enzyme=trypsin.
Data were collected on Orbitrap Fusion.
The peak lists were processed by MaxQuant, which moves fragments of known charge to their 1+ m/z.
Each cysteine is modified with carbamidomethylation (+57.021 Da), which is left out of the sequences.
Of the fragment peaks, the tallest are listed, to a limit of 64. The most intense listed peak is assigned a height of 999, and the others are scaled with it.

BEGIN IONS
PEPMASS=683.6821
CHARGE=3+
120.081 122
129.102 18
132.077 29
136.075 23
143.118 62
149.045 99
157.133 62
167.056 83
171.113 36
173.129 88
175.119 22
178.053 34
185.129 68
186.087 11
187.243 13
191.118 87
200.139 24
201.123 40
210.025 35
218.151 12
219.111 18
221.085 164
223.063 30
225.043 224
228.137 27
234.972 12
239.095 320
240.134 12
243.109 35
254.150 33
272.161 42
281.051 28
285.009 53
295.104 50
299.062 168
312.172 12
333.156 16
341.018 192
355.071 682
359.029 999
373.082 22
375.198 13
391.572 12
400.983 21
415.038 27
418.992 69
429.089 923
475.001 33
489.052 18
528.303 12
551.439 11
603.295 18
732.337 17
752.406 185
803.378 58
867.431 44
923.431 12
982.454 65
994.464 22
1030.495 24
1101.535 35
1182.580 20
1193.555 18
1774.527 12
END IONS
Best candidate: AFNQFLNLANIAEQYHR (confidence 0.90)
Calculated monoisotopic mass: 2048.0228 Da | Error: +0.8 ppm | Share of listed intensity explained: 8% | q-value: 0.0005 | Order not fixed by the main ion series: A1-F2, Q4-L8, N10-I11, Q14-Y15
Peak identities: 175.119 -> y1 | 312.172 -> y2 | 603.295 -> y4 | 732.337 -> y5 | 803.378 -> y6 | 1030.495 -> y8 | 1101.535 -> y9 | 219.111 -> b2 | 333.156 -> b3 | 191.118 -> a2 | 120.081 -> Imm-F | 136.075 -> Imm-Y